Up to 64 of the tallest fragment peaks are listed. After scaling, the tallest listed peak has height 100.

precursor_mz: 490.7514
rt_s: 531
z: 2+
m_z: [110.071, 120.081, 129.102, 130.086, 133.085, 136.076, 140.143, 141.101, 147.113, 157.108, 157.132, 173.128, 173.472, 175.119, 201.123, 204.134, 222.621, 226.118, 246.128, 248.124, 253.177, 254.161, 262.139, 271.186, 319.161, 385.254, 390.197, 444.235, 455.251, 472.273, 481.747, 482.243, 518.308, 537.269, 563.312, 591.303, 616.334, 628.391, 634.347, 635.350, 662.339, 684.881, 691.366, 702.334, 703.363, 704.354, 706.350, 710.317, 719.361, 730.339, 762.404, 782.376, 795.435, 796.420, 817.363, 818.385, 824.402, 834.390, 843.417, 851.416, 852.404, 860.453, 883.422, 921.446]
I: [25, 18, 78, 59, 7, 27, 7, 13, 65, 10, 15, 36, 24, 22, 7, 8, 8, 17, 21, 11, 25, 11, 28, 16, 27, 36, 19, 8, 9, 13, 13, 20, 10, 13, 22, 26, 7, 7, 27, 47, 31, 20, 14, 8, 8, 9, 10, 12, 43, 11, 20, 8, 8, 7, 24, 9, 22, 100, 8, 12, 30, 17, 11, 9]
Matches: {"RPW(kyn)FAGDK": "90%"}
Mods: oxidation to kynurenine on W3
Elemental formula: C45H65N13O12
Explained intensity: 52%
Residues whose order the peaks leave open: none
Explained peaks:
147.113,y1
262.139,y2
319.161,y3
390.197,y4
537.269,y5
824.402,y7
254.161,b2
444.235,b3
591.303,b4
662.339,b5
719.361,b6
834.390,b7
129.102,y1-H2O
130.086,y1-NH3
710.317,y6-NH3
702.334,b6-NH3
817.363,b7-NH3
563.312,a4
634.347,a5
691.366,a6
481.747,parent-H2O²⁺
482.243,parent-NH3²⁺
120.081,Imm-F

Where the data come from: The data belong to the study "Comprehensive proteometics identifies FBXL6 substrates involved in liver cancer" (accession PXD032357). The material is from Mus musculus. Sample conditions: material: liver tissue; health: normal tissue. The digesting enzyme was trypsin. Run on Orbitrap Fusion, fragmented with HCD.